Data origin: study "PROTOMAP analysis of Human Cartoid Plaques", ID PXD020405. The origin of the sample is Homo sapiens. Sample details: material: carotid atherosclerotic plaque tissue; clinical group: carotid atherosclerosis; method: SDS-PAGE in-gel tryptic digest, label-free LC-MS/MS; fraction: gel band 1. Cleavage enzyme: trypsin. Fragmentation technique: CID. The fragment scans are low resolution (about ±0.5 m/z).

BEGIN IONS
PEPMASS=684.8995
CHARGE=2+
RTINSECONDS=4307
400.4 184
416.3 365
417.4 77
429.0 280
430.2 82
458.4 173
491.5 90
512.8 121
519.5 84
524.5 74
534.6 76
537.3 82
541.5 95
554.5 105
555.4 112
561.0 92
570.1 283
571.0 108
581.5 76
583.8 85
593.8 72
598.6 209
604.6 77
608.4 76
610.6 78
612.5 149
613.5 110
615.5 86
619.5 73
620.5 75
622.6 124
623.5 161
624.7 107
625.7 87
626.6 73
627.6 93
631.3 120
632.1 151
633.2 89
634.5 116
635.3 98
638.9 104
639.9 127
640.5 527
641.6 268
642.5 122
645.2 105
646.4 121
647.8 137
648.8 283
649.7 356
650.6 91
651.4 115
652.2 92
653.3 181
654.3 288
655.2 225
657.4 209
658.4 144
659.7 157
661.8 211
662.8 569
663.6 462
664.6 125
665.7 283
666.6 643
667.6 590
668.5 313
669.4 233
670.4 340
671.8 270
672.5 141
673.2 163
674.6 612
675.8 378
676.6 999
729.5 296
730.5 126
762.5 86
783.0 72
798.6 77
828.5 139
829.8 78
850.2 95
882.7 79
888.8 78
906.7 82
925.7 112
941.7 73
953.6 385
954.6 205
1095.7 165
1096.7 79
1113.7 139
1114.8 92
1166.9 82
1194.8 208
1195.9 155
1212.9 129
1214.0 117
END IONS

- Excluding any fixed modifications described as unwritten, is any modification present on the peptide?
  No reportable modification.

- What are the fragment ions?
  * 416.3 = y(4)
* 729.5 = y(7)
* 828.5 = y(8)
* 941.7 = y(9)
* 1113.7 = y(11)
* 1212.9 = y(12)
* 541.5 = b(5)
* 640.5 = b(6)
* 953.6 = b(9)
* 1095.7 = b(11)
* 1194.8 = b(12)
* 524.5 = b(5)-NH3
* 623.5 = b(6)-NH3
* 400.4 = a(4)
* 417.4 = y(4) iso1
* 641.6 = b(6) iso1
* 730.5 = y(7) iso1
* 954.6 = b(9) iso1
* 1114.8 = y(11) iso1
* 1195.9 = b(12) iso1
* 1214.0 = y(12) iso1

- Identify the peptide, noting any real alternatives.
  {"RVTALVPSEAAVR": "99%"}